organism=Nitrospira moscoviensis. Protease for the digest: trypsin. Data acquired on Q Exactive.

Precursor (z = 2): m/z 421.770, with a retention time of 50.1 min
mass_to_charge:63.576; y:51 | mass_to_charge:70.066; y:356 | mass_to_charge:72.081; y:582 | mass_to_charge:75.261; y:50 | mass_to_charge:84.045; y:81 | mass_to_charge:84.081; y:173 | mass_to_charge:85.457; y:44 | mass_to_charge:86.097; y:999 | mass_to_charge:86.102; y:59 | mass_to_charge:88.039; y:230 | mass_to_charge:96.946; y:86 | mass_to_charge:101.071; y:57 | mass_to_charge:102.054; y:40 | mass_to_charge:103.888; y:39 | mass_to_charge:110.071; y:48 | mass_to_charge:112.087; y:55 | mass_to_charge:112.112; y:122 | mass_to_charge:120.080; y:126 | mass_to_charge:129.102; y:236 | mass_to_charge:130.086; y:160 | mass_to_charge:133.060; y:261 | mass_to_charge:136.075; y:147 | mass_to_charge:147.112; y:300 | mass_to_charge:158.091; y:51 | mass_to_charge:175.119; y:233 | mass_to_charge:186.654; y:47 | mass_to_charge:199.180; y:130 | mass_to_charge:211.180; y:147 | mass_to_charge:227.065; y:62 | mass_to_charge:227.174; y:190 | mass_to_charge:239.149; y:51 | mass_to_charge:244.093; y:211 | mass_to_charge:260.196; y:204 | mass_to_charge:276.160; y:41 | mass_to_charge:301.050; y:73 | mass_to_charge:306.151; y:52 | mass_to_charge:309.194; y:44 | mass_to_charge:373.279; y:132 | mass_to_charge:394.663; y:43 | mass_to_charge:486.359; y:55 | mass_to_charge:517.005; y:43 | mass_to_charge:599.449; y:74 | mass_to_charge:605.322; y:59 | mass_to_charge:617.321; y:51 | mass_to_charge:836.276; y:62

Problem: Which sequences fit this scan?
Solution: DQLILLK
Match confidence: confident

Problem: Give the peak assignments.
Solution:
ion	m/z
L/I immonium	86.097
y1	147.112
y1-18	129.102
a1	88.039
b2	244.093
y2	260.196
K-17 immonium	84.081
y1-17	130.086
y3	373.279
Q-17 immonium	84.045
y5	599.449
b2-17	227.065
Q immonium	101.071
y4	486.359

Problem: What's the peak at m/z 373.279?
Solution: You are looking at y3 at m/z 373.279, which corresponds to the last 3 residues (LLK), charge 1+.

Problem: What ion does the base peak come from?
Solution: The signal at m/z 86.097 is annotated L/I immonium: the immonium ion of leucine or isoleucine.

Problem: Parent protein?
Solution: Putative Peptidylprolyl isomerase (NITMOv2_4629, A0A0K2GJ80), residues 144 to 150.